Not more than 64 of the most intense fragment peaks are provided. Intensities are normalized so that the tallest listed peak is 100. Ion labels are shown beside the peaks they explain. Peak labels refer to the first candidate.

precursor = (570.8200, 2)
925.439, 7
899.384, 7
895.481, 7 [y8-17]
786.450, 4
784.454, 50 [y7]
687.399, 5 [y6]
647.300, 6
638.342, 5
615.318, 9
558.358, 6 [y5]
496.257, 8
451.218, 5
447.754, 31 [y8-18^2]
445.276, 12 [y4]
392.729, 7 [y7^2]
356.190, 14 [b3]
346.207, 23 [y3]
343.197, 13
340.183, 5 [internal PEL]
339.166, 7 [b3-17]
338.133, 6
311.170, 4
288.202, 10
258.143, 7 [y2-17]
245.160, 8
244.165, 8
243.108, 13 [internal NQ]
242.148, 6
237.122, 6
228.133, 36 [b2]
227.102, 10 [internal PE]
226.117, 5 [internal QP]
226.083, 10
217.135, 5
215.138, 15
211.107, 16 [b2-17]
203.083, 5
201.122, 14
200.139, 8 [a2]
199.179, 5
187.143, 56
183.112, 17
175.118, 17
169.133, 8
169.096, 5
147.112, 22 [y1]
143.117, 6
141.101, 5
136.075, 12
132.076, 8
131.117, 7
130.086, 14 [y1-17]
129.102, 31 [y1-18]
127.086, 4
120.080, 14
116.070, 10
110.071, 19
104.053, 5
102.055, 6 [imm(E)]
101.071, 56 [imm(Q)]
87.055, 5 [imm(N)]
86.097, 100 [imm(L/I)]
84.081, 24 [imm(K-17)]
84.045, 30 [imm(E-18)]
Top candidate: LNQPELVAQK picked at isotope +1, 0.90
Monoisotopic mass: 1138.6346 Da | Explained intensity: 61% | Cleavages seen: 7 of 9 | Protein's organism: Homo sapiens | Neutral mass: 1139.625 Da (M+1 peak) | Order not shown by the fragments: L1-N2, A8-Q9

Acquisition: This one is from Homo sapiens. The sample: material: glioblastoma cell line cells. Peptides were fragmented with HCD.